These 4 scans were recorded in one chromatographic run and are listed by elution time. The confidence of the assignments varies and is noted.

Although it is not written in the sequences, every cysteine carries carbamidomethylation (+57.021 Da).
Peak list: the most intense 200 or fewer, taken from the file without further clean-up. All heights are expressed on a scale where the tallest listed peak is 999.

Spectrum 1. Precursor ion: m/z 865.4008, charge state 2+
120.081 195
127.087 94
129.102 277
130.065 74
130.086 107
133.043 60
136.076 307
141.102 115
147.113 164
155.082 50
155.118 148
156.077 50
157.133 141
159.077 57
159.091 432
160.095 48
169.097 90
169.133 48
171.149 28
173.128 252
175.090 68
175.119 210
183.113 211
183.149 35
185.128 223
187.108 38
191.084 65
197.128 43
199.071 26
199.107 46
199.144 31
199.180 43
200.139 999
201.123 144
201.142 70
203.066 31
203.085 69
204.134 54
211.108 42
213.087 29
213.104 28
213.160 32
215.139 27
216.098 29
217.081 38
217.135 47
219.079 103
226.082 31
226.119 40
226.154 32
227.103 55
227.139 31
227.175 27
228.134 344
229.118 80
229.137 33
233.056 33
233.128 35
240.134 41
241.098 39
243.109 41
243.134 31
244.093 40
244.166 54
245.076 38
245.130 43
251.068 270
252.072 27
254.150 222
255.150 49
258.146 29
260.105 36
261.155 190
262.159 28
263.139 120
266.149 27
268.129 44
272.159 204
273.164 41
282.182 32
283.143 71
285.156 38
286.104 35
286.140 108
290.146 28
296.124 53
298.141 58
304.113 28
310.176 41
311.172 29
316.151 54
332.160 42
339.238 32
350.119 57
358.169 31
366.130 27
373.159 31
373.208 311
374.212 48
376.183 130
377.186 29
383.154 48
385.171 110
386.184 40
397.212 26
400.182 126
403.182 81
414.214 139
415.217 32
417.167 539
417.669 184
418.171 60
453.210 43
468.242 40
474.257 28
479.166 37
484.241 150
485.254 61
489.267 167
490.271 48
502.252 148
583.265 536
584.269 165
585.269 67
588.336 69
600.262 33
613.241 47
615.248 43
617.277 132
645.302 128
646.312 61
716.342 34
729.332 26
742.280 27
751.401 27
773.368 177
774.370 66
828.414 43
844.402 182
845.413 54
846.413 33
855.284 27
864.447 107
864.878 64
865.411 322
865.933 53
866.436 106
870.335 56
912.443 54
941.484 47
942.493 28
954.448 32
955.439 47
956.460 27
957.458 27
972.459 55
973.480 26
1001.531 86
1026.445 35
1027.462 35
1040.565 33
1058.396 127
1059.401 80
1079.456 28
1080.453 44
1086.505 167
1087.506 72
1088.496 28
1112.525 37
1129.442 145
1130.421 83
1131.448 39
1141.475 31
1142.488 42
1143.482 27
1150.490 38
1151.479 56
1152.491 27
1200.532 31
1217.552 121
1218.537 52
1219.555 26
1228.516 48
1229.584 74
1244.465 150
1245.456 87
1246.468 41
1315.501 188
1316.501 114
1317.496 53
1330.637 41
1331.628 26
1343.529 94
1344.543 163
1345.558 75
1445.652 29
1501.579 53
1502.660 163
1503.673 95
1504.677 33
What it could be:
#1 LASLN[+0.9840]SDDCYVLDGGK via the M+2 peak (probable)
Bond coverage: 13 of 15
Fragment matches:
| m/z | ion |
|---|---|
| 129.102 | y1-H2O |
| 130.086 | y1-NH3 |
| 133.043 | imm C(cam) |
| 136.076 | imm Y |
| 147.113 | y1 |
| 157.133 | a2 |
| 185.128 | b2 |
| 187.108 | y2-NH3 |
| 204.134 | y2 |
| 244.166 | a3 |
| 254.150 | b3-H2O |
| 255.150 | b3-H2O iso1 |
| 261.155 | y3 |
| 262.159 | y3 iso1 |
| 272.159 | b3 |
| 273.164 | b3 iso1 |
| 358.169 | y4-H2O |
| 376.183 | y4 |
| 377.186 | y4 iso1 |
| 489.267 | y5 |
| 490.271 | y5 iso1 |
| 588.336 | y6 |
| 751.401 | y7 |
| 1026.445 | y9 |
| 1141.475 | y10 |
| 1142.488 | y10 iso1 |
| 1143.482 | y10 iso2 |
| 1228.516 | y11 |
| 1343.529 | y12 |
| 1344.543 | y12 iso1 |

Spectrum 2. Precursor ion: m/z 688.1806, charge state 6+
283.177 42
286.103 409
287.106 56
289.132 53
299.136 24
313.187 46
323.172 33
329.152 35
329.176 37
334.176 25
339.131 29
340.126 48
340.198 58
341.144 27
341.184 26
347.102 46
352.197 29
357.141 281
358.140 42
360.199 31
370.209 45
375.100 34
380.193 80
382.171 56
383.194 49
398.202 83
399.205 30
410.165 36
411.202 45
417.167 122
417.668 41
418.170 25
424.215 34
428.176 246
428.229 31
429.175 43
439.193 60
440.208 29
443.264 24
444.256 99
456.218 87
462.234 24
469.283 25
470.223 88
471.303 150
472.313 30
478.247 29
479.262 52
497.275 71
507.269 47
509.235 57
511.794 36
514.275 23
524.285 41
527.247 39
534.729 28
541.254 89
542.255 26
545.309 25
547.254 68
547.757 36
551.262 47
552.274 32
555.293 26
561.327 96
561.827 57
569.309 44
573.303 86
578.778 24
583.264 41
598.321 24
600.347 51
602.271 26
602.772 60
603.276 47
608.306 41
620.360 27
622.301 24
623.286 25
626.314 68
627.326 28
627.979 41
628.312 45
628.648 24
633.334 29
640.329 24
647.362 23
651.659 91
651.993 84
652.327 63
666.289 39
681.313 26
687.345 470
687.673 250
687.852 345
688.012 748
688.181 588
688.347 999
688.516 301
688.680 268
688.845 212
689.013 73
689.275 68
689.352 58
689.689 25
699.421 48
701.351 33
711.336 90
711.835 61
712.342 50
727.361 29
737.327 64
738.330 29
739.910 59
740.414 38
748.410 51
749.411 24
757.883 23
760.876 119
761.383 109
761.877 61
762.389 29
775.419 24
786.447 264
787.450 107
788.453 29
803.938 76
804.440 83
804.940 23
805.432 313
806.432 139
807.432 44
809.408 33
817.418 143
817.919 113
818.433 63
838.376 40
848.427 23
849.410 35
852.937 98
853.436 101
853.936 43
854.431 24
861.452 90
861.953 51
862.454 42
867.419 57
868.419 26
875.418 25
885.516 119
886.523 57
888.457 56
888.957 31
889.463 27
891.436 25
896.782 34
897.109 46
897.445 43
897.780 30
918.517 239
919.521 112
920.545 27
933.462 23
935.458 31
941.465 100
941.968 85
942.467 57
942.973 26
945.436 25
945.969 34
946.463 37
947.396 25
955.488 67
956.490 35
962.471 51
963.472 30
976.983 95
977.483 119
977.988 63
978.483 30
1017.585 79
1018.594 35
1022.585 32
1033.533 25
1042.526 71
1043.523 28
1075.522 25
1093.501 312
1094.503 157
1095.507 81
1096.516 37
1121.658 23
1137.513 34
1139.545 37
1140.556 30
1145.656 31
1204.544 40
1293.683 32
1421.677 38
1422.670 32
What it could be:
#1 VSGPGVEPSGVEPNKPTYFNIACDGAGKGDVHVSVEPAKR via the M+2 peak (favoured)
Fragment matches:
| m/z | ion |
|---|---|
| 299.136 | int. SGPG |
| 313.187 | a4 |
| 323.172 | b4-H2O |
| 340.198 | int. PNK |
| 341.144 | int. EPN |
| 341.184 | b4 |
| 347.102 | int. ACD |
| 370.209 | a5 |
| 380.193 | b5-H2O |
| 383.194 | int. PGVE |
| 398.202 | b5 |
| 399.205 | b5 iso1 |
| 443.264 | y8 2+ |
| 470.223 | int. PSGVE |
| 471.303 | y4 |
| 479.262 | b6-H2O |
| 497.275 | b6 |
| 511.794 | y9 2+ |
| 561.327 | y10 2+ |
| 561.827 | y10 2+ iso1 |
| 598.321 | a7 |
| 600.347 | y5 |
| 608.306 | b7-H2O |
| 623.286 | int. PTYFN |
| 626.314 | b7 |
| 627.979 | y18 3+ |
| 628.312 | y18 3+ iso1 |
| 628.648 | y18 3+ iso2 |
| 651.659 | y19 3+ |
| 651.993 | y19 3+ iso1 |
| 652.327 | y19 3+ iso2 |
| 699.421 | y6 |
| 727.361 | y21 3+ |
| 739.910 | y14 2+ |
| 740.414 | y14 2+ iso1 |
| 757.883 | b16-NH3 2+ |
| 775.419 | y15 2+ |
| 786.447 | y7 |
| 787.450 | y7 iso1 |
| 788.453 | y7 iso2 |
| 803.938 | y16 2+ |
| 804.440 | y16 2+ iso1 |
| 804.940 | y16 2+ iso2 |
| 849.410 | b10-H2O |
| 852.937 | y17-NH3 2+ |
| 853.436 | y17-NH3 2+ iso1 |
| 853.936 | y17-NH3 2+ iso2 |
| 854.431 | y17-NH3 2+ iso3 |
| 861.452 | y17 2+ |
| 861.953 | y17 2+ iso1 |
| 862.454 | y17 2+ iso2 |
| 867.419 | b10 |
| 868.419 | b10 iso1 |
| 885.516 | y8 |
| 886.523 | y8 iso1 |
| 896.782 | y25 3+ |
| 897.109 | y25 3+ iso1 |
| 897.445 | y25 3+ iso2 |
| 897.780 | y25 3+ iso3 |
| 941.465 | y18 2+ |
| 941.968 | y18 2+ iso1 |
| 942.467 | y18 2+ iso2 |
| 942.973 | y18 2+ iso3 |
| 976.983 | y19 2+ |
| 977.483 | y19 2+ iso1 |
| 977.988 | y19 2+ iso2 |
| 978.483 | y19 2+ iso3 |
| 1022.585 | y9 |
| 1033.533 | y20 2+ |
| 1121.658 | y10 |
| 1293.683 | y12 |

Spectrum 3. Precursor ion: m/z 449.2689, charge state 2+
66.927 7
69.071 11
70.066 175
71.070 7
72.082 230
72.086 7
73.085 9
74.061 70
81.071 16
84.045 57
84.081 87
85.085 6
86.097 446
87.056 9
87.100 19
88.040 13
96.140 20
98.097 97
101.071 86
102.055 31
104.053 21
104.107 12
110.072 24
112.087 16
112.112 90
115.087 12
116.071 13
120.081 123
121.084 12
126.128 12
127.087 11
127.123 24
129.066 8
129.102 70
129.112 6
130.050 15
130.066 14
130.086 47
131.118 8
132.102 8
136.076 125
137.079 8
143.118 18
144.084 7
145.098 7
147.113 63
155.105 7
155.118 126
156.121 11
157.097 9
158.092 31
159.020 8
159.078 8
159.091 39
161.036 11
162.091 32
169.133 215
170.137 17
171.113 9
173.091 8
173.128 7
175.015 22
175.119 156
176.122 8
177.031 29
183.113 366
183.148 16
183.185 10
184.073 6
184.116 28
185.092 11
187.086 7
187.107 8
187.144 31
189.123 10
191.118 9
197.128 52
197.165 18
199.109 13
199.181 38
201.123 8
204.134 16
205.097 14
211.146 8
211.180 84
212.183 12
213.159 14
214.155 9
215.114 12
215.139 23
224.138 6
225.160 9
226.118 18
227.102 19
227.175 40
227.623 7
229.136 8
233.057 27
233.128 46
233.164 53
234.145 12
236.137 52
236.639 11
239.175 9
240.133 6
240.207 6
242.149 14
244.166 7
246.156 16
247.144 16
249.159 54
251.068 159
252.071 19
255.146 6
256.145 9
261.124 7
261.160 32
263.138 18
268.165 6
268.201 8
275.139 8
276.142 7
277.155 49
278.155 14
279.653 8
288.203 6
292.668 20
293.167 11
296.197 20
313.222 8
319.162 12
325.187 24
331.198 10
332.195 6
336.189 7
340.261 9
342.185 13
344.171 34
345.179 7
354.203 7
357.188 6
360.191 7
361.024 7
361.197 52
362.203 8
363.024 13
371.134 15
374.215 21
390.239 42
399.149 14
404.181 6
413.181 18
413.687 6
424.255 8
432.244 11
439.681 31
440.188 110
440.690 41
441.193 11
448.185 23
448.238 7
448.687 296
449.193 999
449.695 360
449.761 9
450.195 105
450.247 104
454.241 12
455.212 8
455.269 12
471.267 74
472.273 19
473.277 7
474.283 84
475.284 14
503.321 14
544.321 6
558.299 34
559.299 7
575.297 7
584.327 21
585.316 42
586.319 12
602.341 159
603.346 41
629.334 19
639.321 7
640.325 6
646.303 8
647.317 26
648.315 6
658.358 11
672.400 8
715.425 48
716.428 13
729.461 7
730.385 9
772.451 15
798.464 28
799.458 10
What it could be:
#1 [+26.0157]-VGLQIWR (favoured)
#2 [+26.0157]-VGIQIWR (outside chance)
Fragment matches for the leading candidate:
| m/z | ion |
|---|---|
| 72.082 | imm V |
| 73.085 | imm V iso1 |
| 84.045 | imm Q-NH3 |
| 86.097 | imm L/I |
| 87.100 | imm L/I iso1 |
| 98.097 | a1 |
| 101.071 | imm Q |
| 112.087 | imm R-NH3 |
| 129.112 | imm R |
| 155.118 | a2 |
| 156.121 | a2 iso1 |
| 158.092 | y1-NH3 |
| 159.091 | imm W |
| 175.119 | y1 |
| 176.122 | y1 iso1 |
| 183.113 | b2 |
| 268.201 | a3 |
| 296.197 | b3 |
| 344.171 | y2-NH3 |
| 361.197 | y2 |
| 362.203 | y2 iso1 |
| 424.255 | b4 |
| 474.283 | y3 |
| 475.284 | y3 iso1 |
| 584.327 | y4-H2O |
| 585.316 | y4-NH3 |
| 586.319 | y4-NH3 iso1 |
| 602.341 | y4 |
| 603.346 | y4 iso1 |
| 715.425 | y5 |
| 716.428 | y5 iso1 |
| 772.451 | y6 |

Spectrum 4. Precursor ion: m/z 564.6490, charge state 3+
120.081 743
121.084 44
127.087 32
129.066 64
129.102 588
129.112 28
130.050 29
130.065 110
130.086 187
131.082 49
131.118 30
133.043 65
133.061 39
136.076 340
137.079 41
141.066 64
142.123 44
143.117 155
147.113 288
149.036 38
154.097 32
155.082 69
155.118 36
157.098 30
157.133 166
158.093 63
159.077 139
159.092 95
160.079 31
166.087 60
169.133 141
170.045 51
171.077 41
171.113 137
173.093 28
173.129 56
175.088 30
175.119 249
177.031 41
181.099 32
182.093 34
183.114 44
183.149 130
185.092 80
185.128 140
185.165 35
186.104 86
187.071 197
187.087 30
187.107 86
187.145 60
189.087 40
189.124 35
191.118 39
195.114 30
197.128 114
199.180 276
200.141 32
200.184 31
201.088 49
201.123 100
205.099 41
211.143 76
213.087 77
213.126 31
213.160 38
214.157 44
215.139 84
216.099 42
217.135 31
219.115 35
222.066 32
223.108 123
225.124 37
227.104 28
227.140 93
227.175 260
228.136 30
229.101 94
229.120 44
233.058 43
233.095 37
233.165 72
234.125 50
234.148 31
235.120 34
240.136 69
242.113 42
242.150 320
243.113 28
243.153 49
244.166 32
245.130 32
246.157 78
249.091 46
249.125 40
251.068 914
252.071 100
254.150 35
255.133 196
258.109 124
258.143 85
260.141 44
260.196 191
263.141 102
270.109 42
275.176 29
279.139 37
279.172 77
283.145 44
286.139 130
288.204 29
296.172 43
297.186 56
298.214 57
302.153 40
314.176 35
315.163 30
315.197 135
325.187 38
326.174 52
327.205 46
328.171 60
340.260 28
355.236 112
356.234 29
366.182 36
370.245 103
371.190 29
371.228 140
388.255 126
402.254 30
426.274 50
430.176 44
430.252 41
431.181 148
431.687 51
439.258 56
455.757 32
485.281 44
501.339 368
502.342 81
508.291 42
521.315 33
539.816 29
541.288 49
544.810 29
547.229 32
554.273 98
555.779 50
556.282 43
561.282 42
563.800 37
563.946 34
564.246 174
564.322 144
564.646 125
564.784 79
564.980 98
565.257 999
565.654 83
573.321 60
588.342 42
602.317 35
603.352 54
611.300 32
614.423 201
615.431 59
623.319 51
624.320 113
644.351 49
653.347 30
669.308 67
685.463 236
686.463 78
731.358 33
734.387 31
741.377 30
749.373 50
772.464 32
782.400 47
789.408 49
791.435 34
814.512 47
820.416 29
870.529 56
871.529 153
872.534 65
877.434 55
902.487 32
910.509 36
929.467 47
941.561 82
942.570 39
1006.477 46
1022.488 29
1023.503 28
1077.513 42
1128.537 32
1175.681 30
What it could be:
#1 MKGIMTSAGEAILQIK via the M+1 peak (secure)
Bond coverage: 12 of 15
Fragment matches:
| m/z | ion |
|---|---|
| 129.102 | y1-H2O |
| 130.086 | y1-NH3 |
| 147.113 | y1 |
| 243.113 | b2-NH3 |
| 260.141 | b2 |
| 260.196 | y2 |
| 366.182 | b7-H2O 2+ |
| 370.245 | y3-H2O |
| 371.228 | y3-NH3 |
| 388.255 | y3 |
| 402.254 | a4 |
| 430.252 | b4 |
| 501.339 | y4 |
| 502.342 | y4 iso1 |
| 561.282 | b5 |
| 614.423 | y5 |
| 615.431 | y5 iso1 |
| 685.463 | y6 |
| 686.463 | y6 iso1 |
| 731.358 | b7-H2O |
| 749.373 | b7 |
| 814.512 | y7 |
| 820.416 | b8 |
| 871.529 | y8 |
| 872.534 | y8 iso1 |
| 877.434 | b9 |
| 1006.477 | b10 |
| 1077.513 | b11 |

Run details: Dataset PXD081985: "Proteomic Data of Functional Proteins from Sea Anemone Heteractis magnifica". Proteins of the sea anemone Heteractis magnifica tentacle and column were profiled by integrating transcriptome and shotgun proteomics to catalogue venom and functional protein families. This deposit holds tissue proteome runs; the tissues were compared descriptively. Tissue lysed in urea buffer with protease inhibitors, 10 kDa ultrafiltration, TCEP reduction, iodoacetamide alkylation, acetone precipitation, trypsin digestion, C18 desalting; Easy-nanoLC 1200 with Q Exactive Plus, positive mode, HCD data-dependent acquisition. Conditions of this sample: organism: Heteractis magnifica; material: tentacle tissue. The protein sample was treated with trypsin for digestion. The method of fragmentation was HCD.